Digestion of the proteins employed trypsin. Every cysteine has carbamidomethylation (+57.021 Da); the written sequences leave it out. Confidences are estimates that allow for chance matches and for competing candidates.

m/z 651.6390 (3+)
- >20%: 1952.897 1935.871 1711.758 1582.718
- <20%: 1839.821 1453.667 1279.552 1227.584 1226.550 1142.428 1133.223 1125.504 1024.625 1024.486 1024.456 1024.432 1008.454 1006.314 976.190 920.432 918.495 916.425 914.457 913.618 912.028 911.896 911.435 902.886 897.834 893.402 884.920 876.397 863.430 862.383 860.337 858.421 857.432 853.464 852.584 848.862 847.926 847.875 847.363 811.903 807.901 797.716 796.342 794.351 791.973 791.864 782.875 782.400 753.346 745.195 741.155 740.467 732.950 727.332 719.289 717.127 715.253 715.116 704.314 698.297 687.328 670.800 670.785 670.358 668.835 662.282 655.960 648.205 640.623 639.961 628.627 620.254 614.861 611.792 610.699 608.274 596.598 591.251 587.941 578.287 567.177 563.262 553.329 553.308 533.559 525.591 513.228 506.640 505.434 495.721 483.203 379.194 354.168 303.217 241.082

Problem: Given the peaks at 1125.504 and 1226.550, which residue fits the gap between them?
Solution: The gap is 101.046, which matches threonine (T), residue mass 101.048.

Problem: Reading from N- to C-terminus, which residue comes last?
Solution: Lysine, symbol K.

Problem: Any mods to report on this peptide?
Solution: Yes, report phosphorylation on Y11.

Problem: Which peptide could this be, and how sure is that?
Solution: LQEELNTTDLY[Phospho]SYRK, confident, 98%

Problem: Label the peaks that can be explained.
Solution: 303.217: y2, 354.168: b3-NH3, 483.203: b4-NH3, 553.308: y4, 563.262: y8++, 662.282: y10-NH3++, 670.800: y10++, 727.332: y11++, 791.864: y12++, 796.342: y5, 847.875: y13-NH3++, 911.435: b8-H2O, 911.896: y14-NH3++, 1024.456: y7, 1125.504: y8, 1226.550: y9, 1453.667: y11, 1582.718: y12, 1711.758: y13, 1839.821: y14, 1952.897: precursor

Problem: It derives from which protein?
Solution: tRNA (32-2'-O)-methyltransferase regulator THADA (THADA, Q6YHU6), residues 122 to 136.

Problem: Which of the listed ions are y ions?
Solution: y2, y4, y5, y7, y8, y9, y10, y11, y12, y13 and y14.

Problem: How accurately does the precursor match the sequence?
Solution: +1.2 ppm, based on a calculated m/z of 651.6382.

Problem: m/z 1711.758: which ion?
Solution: At m/z 1711.758 the ion is y13, which denotes the last 13 residues (EELNTTDLYSYRK), charge 1+.